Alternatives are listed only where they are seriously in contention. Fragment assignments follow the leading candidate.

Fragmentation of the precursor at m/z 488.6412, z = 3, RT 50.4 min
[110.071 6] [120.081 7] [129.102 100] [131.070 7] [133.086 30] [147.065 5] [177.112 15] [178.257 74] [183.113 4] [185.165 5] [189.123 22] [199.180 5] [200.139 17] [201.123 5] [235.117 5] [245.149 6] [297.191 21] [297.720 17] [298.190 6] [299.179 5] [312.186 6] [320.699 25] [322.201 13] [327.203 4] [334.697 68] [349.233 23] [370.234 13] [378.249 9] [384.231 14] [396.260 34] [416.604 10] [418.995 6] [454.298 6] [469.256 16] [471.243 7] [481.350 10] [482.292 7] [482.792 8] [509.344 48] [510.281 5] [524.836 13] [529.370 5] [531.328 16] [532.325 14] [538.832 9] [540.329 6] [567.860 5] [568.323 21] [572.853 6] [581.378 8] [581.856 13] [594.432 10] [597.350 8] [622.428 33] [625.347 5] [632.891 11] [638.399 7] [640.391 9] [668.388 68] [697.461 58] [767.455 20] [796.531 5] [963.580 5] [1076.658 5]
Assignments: 189.123 y2; 529.370 y5; 697.461 y7; 349.233 y7²⁺; 796.531 y8; 632.891 y12²⁺; 200.139 b2; 531.328 b5; 668.388 b6; 334.697 b6²⁺; 767.455 b7; 384.231 b7²⁺; 532.325 b10²⁺; 581.856 b11²⁺; 638.399 b12²⁺; 183.113 b2-NH3; 572.853 b11-H2O²⁺; 640.391 a6; 297.191 int(PAK); 396.260 int(VPAK); 469.256 int(AFLH); 509.344 int(PAKVI); 622.428 int(PAKVII); 110.071 Imm-H; 120.081 Imm-F
Assignment: AKAFLHVPAKVIIG
Confidence in the match: 99%
Mods: none | Monoisotopic mass: 1462.9024 Da | Precursor mass error: -0.4 ppm | Cleavages seen: 8 of 13 | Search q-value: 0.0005 | Order taken from the database: A1-K2, A3-L5, P8-A9, I13-G14

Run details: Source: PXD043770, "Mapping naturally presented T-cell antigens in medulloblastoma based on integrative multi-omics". Material from Homo sapiens was analysed. Sample details: material: brain tumor tissue; clinical group: medulloblastoma; extract: HLA class II immunoprecipitation (Tü39 and L243). Sample preparation did not include digestion with a protease. Acquired on Orbitrap Fusion Lumos with HCD.